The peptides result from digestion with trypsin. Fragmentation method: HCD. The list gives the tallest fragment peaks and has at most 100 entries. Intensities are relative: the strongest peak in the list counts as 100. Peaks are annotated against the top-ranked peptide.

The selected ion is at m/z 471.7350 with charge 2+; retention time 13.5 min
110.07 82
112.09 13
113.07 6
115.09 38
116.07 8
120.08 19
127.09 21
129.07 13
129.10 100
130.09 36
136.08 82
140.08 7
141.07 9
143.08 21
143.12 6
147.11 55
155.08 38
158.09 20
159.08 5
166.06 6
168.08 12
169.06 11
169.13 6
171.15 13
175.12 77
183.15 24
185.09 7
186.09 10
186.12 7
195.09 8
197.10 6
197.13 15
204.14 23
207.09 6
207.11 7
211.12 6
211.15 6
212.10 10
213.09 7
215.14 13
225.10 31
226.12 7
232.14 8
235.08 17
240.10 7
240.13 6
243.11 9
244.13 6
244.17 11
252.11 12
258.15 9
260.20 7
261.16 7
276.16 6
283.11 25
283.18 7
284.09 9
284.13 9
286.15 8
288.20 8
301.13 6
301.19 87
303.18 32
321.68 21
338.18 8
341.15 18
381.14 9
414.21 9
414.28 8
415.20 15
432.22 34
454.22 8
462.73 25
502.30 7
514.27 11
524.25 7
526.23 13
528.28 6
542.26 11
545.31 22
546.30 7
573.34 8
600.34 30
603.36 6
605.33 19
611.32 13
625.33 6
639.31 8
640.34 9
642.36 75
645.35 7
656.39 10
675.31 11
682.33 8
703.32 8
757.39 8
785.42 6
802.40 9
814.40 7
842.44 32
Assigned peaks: y(1) = 175.12 | y(2) = 303.18 | y(3) = 432.22 | y(4) = 545.31 | y(5) = 642.36 | y(5) 2+ = 321.68 | y(6) = 757.39 | y(7) = 814.40 | b(2) = 186.09 | y(2)-NH3 = 286.15 | y(3)-H2O = 414.21 | y(3)-NH3 = 415.20 | y(4)-NH3 = 528.28 | y(5)-NH3 = 625.33 | b(2)-H2O = 168.08 | b(2)-NH3 = 169.06 | b(3)-H2O = 283.11 | b(3)-NH3 = 284.09 | b(4)-NH3 = 381.14 | a(2) = 158.09 | precursor-H2O 2+ = 462.73 | R-NH3 immonium = 112.09
Peptide candidates:
1. QGDPIEQR, probability 0.99
Elemental formula: C38H63N13O15
Backbone bonds with an ion: 7 of 7
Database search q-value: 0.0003
Observed mass: 941.455 Da
Residues whose order the peaks leave open: none